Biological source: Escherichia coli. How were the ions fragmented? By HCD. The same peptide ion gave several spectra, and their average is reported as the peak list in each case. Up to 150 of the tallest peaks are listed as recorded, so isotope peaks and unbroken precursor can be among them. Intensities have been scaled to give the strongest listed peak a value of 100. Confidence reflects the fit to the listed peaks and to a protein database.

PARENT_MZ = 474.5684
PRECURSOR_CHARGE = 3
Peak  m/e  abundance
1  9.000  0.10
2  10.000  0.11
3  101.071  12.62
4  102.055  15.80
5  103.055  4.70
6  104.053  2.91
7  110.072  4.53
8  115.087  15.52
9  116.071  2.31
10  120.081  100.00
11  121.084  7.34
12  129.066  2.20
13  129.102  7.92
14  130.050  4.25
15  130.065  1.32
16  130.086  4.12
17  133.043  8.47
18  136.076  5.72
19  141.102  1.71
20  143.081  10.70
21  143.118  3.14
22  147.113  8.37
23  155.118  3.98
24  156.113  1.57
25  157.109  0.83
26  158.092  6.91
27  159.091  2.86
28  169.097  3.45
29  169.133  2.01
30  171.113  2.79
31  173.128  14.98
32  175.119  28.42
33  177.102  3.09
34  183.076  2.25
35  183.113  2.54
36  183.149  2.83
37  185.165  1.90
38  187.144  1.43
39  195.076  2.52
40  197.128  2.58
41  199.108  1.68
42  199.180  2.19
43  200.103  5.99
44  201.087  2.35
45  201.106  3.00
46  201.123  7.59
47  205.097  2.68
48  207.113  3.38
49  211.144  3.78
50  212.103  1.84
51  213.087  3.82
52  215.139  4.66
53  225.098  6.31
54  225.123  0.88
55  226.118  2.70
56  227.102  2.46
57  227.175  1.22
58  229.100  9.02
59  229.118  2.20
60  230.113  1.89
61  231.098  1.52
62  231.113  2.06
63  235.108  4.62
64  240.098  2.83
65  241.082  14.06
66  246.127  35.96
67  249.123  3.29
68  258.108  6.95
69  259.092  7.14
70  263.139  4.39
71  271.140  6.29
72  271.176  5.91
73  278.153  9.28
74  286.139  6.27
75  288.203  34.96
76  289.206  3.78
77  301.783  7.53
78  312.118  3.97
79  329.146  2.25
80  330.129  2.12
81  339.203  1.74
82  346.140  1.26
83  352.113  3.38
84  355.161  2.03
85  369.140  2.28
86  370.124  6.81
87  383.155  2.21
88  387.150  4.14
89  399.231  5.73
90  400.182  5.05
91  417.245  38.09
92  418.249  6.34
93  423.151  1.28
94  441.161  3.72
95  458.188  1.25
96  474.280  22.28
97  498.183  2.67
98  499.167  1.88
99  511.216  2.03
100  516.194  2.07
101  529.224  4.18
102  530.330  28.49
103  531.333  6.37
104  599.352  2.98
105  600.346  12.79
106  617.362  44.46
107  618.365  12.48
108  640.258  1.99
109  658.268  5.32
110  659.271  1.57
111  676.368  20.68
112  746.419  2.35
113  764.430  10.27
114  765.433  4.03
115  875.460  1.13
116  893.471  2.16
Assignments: y1+ +R 175.119, y2+ +L 288.203, y3+ +E 417.245, y4+ +L 530.330, y5+ +S 617.362, y6+ +F 764.430, y7+ +E 893.471, b2+ +AA 143.081, b3+ +Q 271.140, b4+ +E 400.182, b5+ +E 529.224, b6+ +E 658.268, y1-H2O+ 157.109, y1-NH3+ 158.092, y2-NH3+ 271.176, y3-H2O+ 399.231, y5-H2O+ 599.352, y6-H2O+ 746.419, y7-H2O+ 875.460, b4-NH3+ 383.155, b5-H2O+ 511.216, b6-H2O+ 640.258, a2+ 115.087, int. SL-CO 173.128, int. SL-H2O 183.113, int. AQ 200.103, int. SL 201.123, int. FS-CO 207.113, int. QE-CO 230.113, int. EE-CO 231.098, int. FS 235.108, int. QE-H2O 240.098, int. EE-H2O 241.082, int. QE 258.108, int. EE 259.092, int. AQE 329.146, int. QEE-H2O 369.140, int. QEE 387.150, int. AQEE 458.188, int. QEEE 516.194, Q immonium 101.071, E immonium 102.055, F immonium 120.081, F immonium 13C 121.084, y2+ 13C 289.206, y3+ 13C 418.249, y4+ 13C 531.333, y5+ 13C 618.365, b6+ 13C 659.271, y6+ 13C 765.433
Putative IDs:
1. AAQEEEFSLELR (near certain)
Matched intensity: 63%
Bond coverage: 10 of 11
Source protein: RNA polymerase-binding transcription factor DksA (dksA, P0ABS1)
Position in protein: 76-87